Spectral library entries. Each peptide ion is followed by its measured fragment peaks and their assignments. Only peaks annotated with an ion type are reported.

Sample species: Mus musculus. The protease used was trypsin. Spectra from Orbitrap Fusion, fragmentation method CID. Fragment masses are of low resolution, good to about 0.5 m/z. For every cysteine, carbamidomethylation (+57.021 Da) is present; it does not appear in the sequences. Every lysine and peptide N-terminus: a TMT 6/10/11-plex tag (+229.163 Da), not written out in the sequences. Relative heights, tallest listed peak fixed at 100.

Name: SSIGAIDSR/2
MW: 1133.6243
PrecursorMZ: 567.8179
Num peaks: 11
245.2 5 y2-NH3
262.3 77 y2
377.4 1 y3
404.4 2 b2
517.4 5 b3
559.0 5 precursor-H2O²⁺
618.5 6 y6
645.5 6 b5
758.5 5 b6
818.6 3 y8
873.6 100 b7
ID confidence: 0.99

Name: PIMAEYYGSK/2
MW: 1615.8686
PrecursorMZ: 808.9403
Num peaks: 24
376.4 10 y1
412.5 34 a2
440.3 58 b2
463.4 12 y2
520.5 44 y3
543.4 8 a3
571.4 100 b3
614.5 12 a4
642.6 69 b4
683.4 75 y4
743.6 11 a5
771.6 90 b5
800.1 64 precursor-H2O²⁺
846.6 69 y5
934.7 69 b6
975.6 32 y6
1046.7 60 y7
1047.8 8 y7 isotope
1097.7 27 b7
1154.8 16 b8
1177.7 39 y8
1178.8 10 y8 isotope
1241.7 23 b9
1290.9 17 y9
ID confidence: 0.99